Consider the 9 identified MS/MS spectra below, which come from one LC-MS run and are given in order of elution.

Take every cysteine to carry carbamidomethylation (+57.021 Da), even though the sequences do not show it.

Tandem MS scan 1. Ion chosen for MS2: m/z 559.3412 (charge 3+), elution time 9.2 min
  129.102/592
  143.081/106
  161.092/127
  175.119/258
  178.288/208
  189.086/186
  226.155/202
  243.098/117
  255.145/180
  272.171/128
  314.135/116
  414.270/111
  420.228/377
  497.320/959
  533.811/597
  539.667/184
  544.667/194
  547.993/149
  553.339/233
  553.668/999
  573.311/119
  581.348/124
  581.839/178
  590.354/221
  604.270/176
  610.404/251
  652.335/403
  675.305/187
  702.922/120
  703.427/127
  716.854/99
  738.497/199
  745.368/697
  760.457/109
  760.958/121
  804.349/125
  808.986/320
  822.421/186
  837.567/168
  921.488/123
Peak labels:
  175.119 y1
  272.171 y2
  497.320 y4
  610.404 y5
  738.497 y6
  837.567 y7
  760.457 y14^2
  420.228 b8^2
  533.811 b10^2
  590.354 b11^2
  702.922 b13^2
  255.145 y2-NH3
  822.421 b8-NH3
  921.488 b9-NH3
  581.348 b11-H2O^2
  581.839 b11-NH3^2
  553.339 p-H2O^3
  553.668 p-NH3^3
  143.081 int. AA
  226.155 int. PK
  703.427 b13^2 iso1
  760.958 y14^2 iso1
Peptide call: RGRPAATEVKIPKPR
Match confidence: 99%

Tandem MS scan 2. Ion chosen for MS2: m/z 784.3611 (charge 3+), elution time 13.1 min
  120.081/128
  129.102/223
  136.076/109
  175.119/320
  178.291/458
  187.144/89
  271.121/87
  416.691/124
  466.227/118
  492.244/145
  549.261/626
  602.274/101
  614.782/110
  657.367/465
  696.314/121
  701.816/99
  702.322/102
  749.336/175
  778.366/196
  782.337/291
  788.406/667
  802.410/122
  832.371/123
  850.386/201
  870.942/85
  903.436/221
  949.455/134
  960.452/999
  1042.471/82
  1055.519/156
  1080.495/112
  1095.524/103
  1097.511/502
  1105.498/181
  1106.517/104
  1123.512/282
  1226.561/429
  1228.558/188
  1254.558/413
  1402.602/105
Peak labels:
  175.119 y1
  657.367 y5
  788.406 y6
  903.436 y7
  960.452 y8
  1097.511 y9
  549.261 y9^2
  1228.558 y10
  614.782 y10^2
  1402.602 y12
  701.816 y12^2
  602.274 b5
  749.336 b6
  850.386 b7
  949.455 b8
  1123.512 b10
  1254.558 b11
  696.314 b12^2
  782.337 b14^2
  1080.495 y9-NH3
  271.121 b2-NH3
  832.371 b7-H2O
  416.691 b7-H2O^2
  466.227 b8-H2O^2
  1105.498 b10-H2O
  1095.524 a10
  1226.561 a11
  778.366 p-H2O^3
  120.081 immonium F
  702.322 y12^2 iso1
Peptide call: MREANFTVSSMHGDMPQKER
Match confidence: 99%

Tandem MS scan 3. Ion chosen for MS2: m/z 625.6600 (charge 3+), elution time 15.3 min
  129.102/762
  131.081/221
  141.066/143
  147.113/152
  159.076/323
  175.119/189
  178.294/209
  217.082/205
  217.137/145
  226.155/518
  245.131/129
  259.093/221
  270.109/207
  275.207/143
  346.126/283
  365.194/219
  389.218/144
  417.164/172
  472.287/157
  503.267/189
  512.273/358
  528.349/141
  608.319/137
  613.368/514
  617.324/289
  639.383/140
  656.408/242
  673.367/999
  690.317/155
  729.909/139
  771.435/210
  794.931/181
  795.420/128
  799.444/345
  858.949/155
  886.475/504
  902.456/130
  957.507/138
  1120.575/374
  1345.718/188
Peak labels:
  147.113 y1
  275.207 y2
  528.349 y5
  656.408 y6
  771.435 y7
  957.507 y8
  1120.575 y9
  1345.718 y11
  673.367 y11^2
  729.909 y12^2
  858.949 y14^2
  159.076 b2
  417.164 b4
  129.102 y1-H2O
  639.383 y6-NH3
  141.066 b2-H2O
  270.109 b3-H2O
  131.081 a2
  217.082 int. SE
  226.155 int. PK
  259.093 int. EE
  346.126 int. SEE
  389.218 int. PKY
Peptide call: ASEEIPKYWDQGPVKK
Match confidence: 99%

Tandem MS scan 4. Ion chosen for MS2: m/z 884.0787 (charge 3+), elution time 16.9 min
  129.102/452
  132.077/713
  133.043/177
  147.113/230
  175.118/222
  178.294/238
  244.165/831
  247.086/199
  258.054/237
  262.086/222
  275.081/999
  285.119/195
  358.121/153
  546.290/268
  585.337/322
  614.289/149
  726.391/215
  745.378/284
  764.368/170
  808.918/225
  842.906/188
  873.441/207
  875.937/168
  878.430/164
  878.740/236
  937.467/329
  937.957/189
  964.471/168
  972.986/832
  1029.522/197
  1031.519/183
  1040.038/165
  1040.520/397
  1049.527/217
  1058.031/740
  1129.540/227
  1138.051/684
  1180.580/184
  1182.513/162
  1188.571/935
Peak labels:
  147.113 y1
  244.165 y2
  546.290 y5
  745.378 y7
  937.467 y16^2
  972.986 y17^2
  1029.522 y18^2
  1058.031 y19^2
  1138.051 y20^2
  1188.571 y21^2
  275.081 b2
  129.102 y1-H2O
  964.471 y17-NH3^2
  1049.527 y19-NH3^2
  1129.540 y20-NH3^2
  258.054 b2-NH3
  358.121 b3-H2O
  247.086 a2
  262.086 int. CT
  133.043 immonium C(cam)
Peptide call: NCTCGLAEELEREQSKAQSSQPK
Match confidence: 90%

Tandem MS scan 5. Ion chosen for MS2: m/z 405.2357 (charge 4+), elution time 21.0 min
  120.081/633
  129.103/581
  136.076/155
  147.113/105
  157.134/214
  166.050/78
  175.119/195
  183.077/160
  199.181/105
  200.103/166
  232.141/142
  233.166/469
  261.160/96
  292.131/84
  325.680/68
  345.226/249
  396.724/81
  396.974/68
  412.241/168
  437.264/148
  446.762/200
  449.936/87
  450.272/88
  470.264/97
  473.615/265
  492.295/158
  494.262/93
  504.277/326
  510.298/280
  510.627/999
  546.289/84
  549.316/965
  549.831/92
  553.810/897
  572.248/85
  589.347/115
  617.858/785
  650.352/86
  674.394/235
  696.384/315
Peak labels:
  175.119 y1
  232.141 y2
  345.226 y3
  492.295 y4
  589.347 y5
  446.762 y7^2
  504.277 y8^2
  553.810 y9^2
  617.858 y10^2
  412.241 y10^3
  674.394 y11^2
  449.936 y11^3
  473.615 y12^3
  200.103 b2
  183.077 b2-NH3
  233.166 int. FL-CO
  261.160 int. FL
  120.081 immonium F
  450.272 y11^3 iso1
Peptide call: AQALKVDRFPFLGR
Match confidence: 99%

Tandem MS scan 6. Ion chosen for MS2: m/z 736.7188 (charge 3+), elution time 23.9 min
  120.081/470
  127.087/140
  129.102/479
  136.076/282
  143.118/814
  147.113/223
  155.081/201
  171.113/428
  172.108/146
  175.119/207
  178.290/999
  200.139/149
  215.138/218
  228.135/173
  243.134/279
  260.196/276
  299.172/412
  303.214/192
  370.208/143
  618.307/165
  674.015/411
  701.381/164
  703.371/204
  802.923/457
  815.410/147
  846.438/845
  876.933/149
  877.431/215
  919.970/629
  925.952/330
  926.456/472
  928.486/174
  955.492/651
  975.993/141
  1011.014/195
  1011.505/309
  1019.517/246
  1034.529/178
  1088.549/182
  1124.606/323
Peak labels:
  147.113 y1
  260.196 y2
  802.923 y14^2
  846.438 y15^2
  919.970 y16^2
  955.492 y17^2
  1019.517 y18^2
  171.113 b2
  299.172 b3
  370.208 b4
  129.102 y1-H2O
  1011.014 y18-NH3^2
  143.118 a2
  200.139 int. VQ-CO
  215.138 int. LE-CO
  228.135 int. VQ
  243.134 int. LE
  120.081 immonium F
Peptide call: AVQAFSGFIDSARQNNLELK
Match confidence: 90%

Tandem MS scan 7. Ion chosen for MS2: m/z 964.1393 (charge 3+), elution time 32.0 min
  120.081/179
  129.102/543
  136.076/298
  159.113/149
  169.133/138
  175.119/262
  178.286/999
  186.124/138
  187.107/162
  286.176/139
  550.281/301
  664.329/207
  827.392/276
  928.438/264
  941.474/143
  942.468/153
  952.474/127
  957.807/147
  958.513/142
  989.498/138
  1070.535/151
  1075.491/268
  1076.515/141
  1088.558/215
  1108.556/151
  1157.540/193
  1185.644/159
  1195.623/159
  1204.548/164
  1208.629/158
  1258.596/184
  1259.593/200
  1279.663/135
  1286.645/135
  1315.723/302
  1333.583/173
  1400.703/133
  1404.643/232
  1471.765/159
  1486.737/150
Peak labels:
  175.119 y1
  550.281 y4
  664.329 y5
  827.392 y6
  928.438 y7
  1075.491 y8
  1204.548 y9
  1333.583 y10
  1404.643 y11
  989.498 b9
  1088.558 b10
  942.468 y16-H2O^2
  1070.535 b10-H2O
  286.176 int. TLA
  120.081 immonium F
  136.076 immonium Y
Peptide call: EKYAIGEPTVPSTLAEEFTYNPFMR
Match confidence: 90%

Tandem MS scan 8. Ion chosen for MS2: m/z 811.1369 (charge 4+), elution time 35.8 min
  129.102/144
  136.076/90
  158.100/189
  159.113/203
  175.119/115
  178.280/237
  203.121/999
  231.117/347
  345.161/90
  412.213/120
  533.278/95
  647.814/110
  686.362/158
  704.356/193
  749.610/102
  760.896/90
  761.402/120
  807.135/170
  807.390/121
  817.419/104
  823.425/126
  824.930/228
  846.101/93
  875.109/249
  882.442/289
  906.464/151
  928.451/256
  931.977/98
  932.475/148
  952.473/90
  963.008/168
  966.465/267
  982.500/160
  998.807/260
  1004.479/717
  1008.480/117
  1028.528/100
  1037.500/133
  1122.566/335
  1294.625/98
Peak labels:
  175.119 y1
  686.362 y6
  823.425 y7
  412.213 y7^2
  533.278 y9^2
  1294.625 y11
  647.814 y11^2
  704.356 y12^2
  760.896 y13^2
  824.930 y14^2
  882.442 y15^2
  931.977 y16^2
  982.500 y17^2
  846.101 y22^3
  875.109 y23^3
  928.451 y24^3
  966.465 y25^3
  1004.479 y26^3
  1037.500 y27^3
  231.117 b2
  345.161 b3
  203.121 a2
  761.402 y13^2 iso1
  932.475 y16^2 iso1
Peptide call: MVNNCSSDLEKTVDQLINDLEHSSSIHR
Match confidence: 99%

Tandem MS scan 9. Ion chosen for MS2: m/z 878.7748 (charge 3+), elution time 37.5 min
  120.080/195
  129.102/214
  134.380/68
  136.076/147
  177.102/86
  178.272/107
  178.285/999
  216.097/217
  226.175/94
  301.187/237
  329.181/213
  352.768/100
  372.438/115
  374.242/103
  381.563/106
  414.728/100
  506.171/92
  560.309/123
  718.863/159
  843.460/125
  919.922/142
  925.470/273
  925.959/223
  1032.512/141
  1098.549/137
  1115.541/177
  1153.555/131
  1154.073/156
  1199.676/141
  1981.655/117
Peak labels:
  374.242 y3
  560.309 y5
  925.470 y17^2
  1032.512 y19^2
  1153.555 y21^2
  216.097 b3
  329.181 b4
  129.102 y1-H2O
  301.187 a4
  120.080 immonium F
Peptide call: SAGIIEDVGGEVQNMLEKFGADINK
Match confidence: 90%

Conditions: The sample was sourced from Mus musculus. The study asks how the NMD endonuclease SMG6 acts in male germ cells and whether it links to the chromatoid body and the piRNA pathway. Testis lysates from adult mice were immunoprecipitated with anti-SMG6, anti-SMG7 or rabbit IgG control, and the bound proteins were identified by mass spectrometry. Experimental condition: material: chromatoid body from testis; genotype: control (Smg6 floxed, Ngn3-Cre negative); extract: DDX4 immunoprecipitation (chromatoid body isolation). enzyme=trypsin. Instrument and fragmentation method: LTQ Orbitrap Elite, HCD.